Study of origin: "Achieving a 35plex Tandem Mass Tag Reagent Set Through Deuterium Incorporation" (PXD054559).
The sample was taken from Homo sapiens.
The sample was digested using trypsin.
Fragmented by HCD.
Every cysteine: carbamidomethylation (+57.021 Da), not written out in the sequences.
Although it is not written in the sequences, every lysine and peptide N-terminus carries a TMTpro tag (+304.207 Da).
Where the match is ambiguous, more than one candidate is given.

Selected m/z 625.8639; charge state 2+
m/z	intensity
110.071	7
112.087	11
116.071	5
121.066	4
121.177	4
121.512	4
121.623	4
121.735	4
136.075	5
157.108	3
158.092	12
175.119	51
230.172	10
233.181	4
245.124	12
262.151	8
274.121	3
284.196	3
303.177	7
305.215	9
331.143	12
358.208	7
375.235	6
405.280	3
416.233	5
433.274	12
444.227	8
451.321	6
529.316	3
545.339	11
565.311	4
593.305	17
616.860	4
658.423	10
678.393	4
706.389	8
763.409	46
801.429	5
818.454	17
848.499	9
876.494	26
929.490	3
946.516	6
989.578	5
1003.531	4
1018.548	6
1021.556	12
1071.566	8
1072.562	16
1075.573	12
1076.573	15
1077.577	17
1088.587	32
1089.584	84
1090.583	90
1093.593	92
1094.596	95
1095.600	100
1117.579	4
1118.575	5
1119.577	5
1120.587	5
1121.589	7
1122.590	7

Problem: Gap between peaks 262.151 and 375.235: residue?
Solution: A difference of 113.084 is observed; it matches leucine or isoleucine (L/I), residue mass 113.084.

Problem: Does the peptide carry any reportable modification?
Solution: No.

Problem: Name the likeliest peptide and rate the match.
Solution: QCLGLLSR
Confidence: near certain, 99%

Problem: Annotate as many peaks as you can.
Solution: {"y1": 175.119, "b4": 763.409, "b5": 876.494, "b2": 593.305, "y7": 818.454, "b1": 433.274, "y1-NH3": 158.092, "y2-NH3": 245.124, "internal CLG": 331.143, "y5": 545.339, "imm. R-NH3": 112.087, "y6": 658.423, "whole tag": 305.215, "a5": 848.499, "internal CLGL": 444.227, "y2": 262.151, "b3": 706.389, "y3-NH3": 358.208, "y3": 375.235, "y7-NH3": 801.429, "b6": 989.578, "precursor-H2O^2+": 616.860, "a3": 678.393, "a2": 565.311, "a1": 405.280, "y1-H2O": 157.108, "internal LGL": 284.196}

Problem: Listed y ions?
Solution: y1, y2, y3, y5, y6 and y7.

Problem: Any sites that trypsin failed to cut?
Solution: None were missed.